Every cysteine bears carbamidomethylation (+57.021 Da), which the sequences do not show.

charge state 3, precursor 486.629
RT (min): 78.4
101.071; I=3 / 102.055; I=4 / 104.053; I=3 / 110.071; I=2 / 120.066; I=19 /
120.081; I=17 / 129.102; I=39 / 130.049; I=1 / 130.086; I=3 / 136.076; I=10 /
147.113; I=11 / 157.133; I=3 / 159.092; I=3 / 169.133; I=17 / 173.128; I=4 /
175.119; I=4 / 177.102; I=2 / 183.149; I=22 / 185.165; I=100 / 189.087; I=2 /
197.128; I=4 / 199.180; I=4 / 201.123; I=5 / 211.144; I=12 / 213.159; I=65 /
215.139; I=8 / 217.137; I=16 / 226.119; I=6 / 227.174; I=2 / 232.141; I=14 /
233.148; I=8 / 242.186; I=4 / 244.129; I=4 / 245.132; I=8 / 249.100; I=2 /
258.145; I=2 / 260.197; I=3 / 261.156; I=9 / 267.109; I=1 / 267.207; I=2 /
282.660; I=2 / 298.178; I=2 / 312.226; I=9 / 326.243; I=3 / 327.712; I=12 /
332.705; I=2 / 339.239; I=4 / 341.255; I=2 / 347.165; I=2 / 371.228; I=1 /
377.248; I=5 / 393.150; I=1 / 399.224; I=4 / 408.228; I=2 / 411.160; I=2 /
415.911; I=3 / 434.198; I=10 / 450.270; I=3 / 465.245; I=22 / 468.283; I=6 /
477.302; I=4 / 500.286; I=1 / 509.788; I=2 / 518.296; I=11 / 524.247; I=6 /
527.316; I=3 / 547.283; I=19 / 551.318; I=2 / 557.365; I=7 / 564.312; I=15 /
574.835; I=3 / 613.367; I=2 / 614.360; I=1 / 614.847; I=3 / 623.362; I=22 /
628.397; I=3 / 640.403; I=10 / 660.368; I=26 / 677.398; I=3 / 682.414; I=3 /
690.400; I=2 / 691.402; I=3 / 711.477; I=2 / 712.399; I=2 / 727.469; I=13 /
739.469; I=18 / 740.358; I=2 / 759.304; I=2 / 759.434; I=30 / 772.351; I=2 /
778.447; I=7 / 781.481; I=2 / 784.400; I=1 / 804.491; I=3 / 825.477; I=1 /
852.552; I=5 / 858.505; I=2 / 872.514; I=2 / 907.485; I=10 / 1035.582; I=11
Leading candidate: LVPLKETIVGFNK
Conf.: almost certain
Monoisotopic mass: 1456.8654 Da; Matched intensity: 62%; Bonds covered: 11 of 12; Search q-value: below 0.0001; Protein match: ATP synthase subunit beta (NEMVEDRAFT_v1g230667, A7SPP0); Precursor neutral mass: 1456.865 Da
Ion assignments:
102.055  E immonium
120.081  F immonium
129.102  y1-H2O
130.086  y1-NH3
147.113  y1
169.133  int(VP-CO)
183.149  int(PL-CO)
185.165  a2
197.128  int(VP)
211.144  int(PL)
213.159  b2
215.139  int(TI)
242.186  int(LK)
244.129  y2-NH3
258.145  int(KE)
261.156  y2
282.660  y5 2+
339.239  int(PLK)
371.228  int(LKE)
408.228  y3
415.911  y11 3+
465.245  y4
468.283  int(PLKE)
509.788  y9-NH3 2+
518.296  y9 2+
547.283  y5-NH3
564.312  y5
574.835  y10 2+
614.360  y11-H2O 2+
614.847  y11-NH3 2+
623.362  y11 2+
660.368  y6-NH3
677.398  y6
682.414  int(PLKETI)
778.447  y7
781.481  b7
907.485  y8
1035.582  y9

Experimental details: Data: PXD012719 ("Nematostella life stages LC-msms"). The origin of the sample is Nematostella vectensis. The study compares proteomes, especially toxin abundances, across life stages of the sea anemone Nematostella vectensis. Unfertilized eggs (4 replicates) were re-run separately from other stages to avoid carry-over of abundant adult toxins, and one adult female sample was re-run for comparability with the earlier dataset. enzyme=trypsin. Acquired on Q Exactive with HCD.